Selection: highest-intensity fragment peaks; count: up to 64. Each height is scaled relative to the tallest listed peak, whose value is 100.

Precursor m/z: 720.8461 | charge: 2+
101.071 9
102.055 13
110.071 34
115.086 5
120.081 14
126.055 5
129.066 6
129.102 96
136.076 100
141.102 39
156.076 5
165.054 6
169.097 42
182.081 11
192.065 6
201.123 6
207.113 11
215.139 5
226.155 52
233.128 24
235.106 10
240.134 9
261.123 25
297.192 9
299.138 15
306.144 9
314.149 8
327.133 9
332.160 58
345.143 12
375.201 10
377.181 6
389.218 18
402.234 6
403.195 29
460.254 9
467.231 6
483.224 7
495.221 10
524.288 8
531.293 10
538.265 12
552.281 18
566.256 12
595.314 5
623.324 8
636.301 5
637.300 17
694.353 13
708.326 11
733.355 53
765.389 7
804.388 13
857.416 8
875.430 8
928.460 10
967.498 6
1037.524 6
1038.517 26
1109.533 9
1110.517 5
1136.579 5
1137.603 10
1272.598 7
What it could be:
  APYAYAAPKYYY - 0.99
Mods: none | Formula: C73H93N13O18 | Backbone bonds with an ion: 9 of 11 | Protein: Adhesive plaque matrix protein-like (LOC103514031, A0A1S4EHC4)
Identified fragments: 182.081 y1 +Y; 345.143 y2 +Y; 636.301 y4 +KY; 733.355 y5 +P; 804.388 y6 +A; 875.430 y7 +A; 1109.533 y9 +AY; 1272.598 y10 +Y; 169.097 b2 +AP; 332.160 b3 +Y; 403.195 b4 +A; 566.256 b5 +Y; 637.300 b6 +A; 708.326 b7 +A; 327.133 y2-H2O; 314.149 b3-H2O; 141.102 a2; 375.201 a4; 538.265 a5; 207.113 int(YA-CO); 226.155 int(PK); 233.128 int(PY-CO); 235.106 int(YA); 240.134 int(AAP); 261.123 int(PY); 297.192 int(APK); 306.144 int(AYA); 377.181 int(AYAA); 389.218 int(PKY); 460.254 int(APKY); 495.221 int(PYAY); 552.281 int(PKYY); 136.076 immonium Y

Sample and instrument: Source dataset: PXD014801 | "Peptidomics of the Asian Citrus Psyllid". Species of origin: Diaphorina citri. Prep note: protease digestion skipped. Instrument of acquisition: Orbitrap Fusion Lumos.